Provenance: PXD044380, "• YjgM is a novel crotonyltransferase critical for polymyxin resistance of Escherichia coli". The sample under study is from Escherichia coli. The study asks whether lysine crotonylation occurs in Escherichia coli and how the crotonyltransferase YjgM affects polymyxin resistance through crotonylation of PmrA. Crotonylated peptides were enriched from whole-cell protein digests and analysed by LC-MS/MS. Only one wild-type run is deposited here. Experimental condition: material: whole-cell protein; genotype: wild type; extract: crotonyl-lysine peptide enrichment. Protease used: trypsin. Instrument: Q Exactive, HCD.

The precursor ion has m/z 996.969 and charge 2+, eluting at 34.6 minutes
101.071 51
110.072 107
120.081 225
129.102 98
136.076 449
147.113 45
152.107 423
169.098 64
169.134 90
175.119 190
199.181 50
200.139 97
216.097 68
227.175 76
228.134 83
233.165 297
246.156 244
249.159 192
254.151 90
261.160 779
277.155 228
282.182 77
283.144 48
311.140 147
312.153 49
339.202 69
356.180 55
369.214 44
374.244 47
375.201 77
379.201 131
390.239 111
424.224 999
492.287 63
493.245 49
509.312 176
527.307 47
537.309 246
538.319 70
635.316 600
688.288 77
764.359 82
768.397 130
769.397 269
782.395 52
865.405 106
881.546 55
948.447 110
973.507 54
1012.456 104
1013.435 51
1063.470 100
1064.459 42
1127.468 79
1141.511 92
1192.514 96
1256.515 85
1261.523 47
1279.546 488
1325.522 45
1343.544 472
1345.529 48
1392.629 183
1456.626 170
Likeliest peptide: LFYLISEDM[+15.9949]TEPYEAR 99%
Calculated monoisotopic mass: 1991.9186 Da | Bond coverage: 12 of 15 | Protein: Toxin-antitoxin biofilm protein TabA (tabA, P0AF96) | Taxon: Escherichia coli | Measured neutral mass: 1991.923 Da | Order taken from the database: L1-F2, D8-M9, P12-Y13
Explained peaks: 120.081 is imm. F, 136.076 is imm. Y, 175.119 is y1, 199.181 is internal LI-28, 227.175 is internal LI, 233.165 is a2, 246.156 is y2, 249.159 is internal YL-28, 261.160 is b2, 277.155 is internal YL, 283.144 is internal FY-28, 311.140 is internal FY, 375.201 is y3, 390.239 is internal YLI, 424.224 is b3, 509.312 is a4, 537.309 is b4, 635.316 is y5, 764.359 is y6, 865.405 is y7, 948.447 is y8-64, 1063.470 is y9-64, 1127.468 is y9, 1192.514 is y10-64, 1256.515 is y10, 1279.546 is y11-64, 1325.522 is y11-18, 1343.544 is y11, 1392.629 is y12-64, 1456.626 is y12